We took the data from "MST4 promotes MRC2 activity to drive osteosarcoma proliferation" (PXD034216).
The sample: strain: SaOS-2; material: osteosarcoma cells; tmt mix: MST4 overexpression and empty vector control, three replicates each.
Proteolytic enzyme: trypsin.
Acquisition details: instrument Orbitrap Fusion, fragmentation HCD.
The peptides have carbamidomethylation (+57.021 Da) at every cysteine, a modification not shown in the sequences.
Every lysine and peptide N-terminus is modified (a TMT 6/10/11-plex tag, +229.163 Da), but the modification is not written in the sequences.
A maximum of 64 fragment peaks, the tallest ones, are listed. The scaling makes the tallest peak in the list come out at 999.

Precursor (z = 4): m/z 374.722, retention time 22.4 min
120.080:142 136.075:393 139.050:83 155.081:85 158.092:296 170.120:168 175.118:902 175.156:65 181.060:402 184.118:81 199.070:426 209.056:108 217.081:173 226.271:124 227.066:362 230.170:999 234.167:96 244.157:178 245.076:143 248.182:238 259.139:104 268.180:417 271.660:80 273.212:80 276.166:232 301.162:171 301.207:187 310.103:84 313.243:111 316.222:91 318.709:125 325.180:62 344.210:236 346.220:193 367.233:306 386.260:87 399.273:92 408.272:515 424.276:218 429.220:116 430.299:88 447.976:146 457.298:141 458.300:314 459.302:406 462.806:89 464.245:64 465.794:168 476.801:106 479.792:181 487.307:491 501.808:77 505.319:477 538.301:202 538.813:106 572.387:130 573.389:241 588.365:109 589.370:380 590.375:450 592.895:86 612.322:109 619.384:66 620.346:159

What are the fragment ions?
175.12	y1
276.17	y2
538.30	y4
367.23	b1
184.12	b1^2+
318.71	b3^2+
479.79	b6^2+
158.09	y1-NH3
259.14	y2-NH3
619.38	b3-NH3
136.08	immonium Y
230.17	intact tag

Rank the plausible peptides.
HLRPPQYVTR
Confidence in the match: 95%

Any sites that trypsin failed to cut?
No missed sites.

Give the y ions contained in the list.
y1, y2 and y4.